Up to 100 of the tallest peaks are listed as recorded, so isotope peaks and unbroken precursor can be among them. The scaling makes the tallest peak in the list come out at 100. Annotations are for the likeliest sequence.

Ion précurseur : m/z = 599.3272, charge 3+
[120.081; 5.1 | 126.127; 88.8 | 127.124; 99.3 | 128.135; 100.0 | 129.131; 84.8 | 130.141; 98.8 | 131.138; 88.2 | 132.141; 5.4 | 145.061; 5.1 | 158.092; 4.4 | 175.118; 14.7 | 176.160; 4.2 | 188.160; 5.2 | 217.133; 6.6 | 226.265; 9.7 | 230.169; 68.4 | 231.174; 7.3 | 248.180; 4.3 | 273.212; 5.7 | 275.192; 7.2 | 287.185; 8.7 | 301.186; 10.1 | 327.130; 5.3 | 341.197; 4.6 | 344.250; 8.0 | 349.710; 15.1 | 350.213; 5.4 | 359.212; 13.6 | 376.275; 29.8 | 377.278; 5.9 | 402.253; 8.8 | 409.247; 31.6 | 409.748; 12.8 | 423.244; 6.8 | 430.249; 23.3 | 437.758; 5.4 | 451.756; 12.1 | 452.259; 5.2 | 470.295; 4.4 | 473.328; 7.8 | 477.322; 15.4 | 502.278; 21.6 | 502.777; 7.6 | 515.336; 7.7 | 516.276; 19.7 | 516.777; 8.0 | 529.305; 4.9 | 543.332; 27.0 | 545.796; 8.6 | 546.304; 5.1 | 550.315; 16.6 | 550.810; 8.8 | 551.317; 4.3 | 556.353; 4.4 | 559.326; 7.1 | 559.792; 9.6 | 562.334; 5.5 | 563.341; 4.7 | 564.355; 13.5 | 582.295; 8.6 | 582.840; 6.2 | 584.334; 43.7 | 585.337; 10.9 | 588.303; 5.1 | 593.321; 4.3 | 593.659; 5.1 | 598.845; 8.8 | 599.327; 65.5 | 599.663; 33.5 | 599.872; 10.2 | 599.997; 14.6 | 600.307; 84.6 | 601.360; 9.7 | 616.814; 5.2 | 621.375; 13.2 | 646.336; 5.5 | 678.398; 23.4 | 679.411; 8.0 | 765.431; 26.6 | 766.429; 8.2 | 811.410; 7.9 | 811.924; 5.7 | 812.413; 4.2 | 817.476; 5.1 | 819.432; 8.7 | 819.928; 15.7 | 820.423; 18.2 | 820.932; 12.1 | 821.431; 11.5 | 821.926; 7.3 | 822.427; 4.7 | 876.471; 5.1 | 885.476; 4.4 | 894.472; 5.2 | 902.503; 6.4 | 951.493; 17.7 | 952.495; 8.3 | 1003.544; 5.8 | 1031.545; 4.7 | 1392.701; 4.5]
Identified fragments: y1+ (376.275), y2+ (477.322), y3+ (564.355), y4+ (621.375), y5+ (678.398), y6+ (765.431), y7+ (894.472), y8+ (951.493), b3+ (601.360), b3++ (301.186), b4++ (349.710), b5++ (423.244), b6+ (902.503), b6++ (451.756), b7+ (1031.545), b7++ (516.276), b8++ (559.792), b9++ (588.303), b10++ (616.814), y12-H2O+ (1392.701), b2-NH3+ (470.295), b3-NH3+ (584.334), b4-NH3++ (341.197), b6-NH3+ (885.476), a7+ (1003.544), prec-H2O+++ (593.321), prec+++ (599.327), immonium F (120.081), cleaved tag (230.169), reporter ion (126.127), reporter ion (127.124), reporter ion (128.135), reporter ion (129.131), reporter ion (130.141), reporter ion (131.138), reporter ion M+1 (132.141), cleaved tag M+1 (231.174), b4++ M+1 (350.213), y1+ M+1 (377.278), b6++ M+1 (452.259), b7++ M+1 (516.777), b3-NH3+ M+1 (585.337), prec-H2O+++ M+1 (593.659), prec+++ M+1 (599.663), prec+++ M+2 (599.997), y6+ M+1 (766.429), y8+ M+1 (952.495)
Peptide call: (tmt)-RTNPFGESGGSTK(tmt)
How sure: 99%
PTMs: a TMT 6/10/11-plex tag on the N-terminus and a TMT 6/10/11-plex tag on K13; Chemical formula: C71[13C]8H128N20[15N]2O25; Intensity explained: 67%; Bond coverage: 10 of 12; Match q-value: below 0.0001; Source protein: DCC-interacting protein 13-alpha (APPL1, Q9UKG1); Position in protein: 478-490; Taxon: Homo sapiens; Order not fixed by the main ion series: R1-N3

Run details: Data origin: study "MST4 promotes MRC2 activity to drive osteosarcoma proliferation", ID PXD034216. The biological source of the sample is Homo sapiens. Sample conditions: strain: SaOS-2; material: osteosarcoma cells; tmt mix: MST4 overexpression and empty vector control, three replicates each. Proteins were digested with trypsin. Note that the data were acquired on Orbitrap Fusion with HCD fragmentation.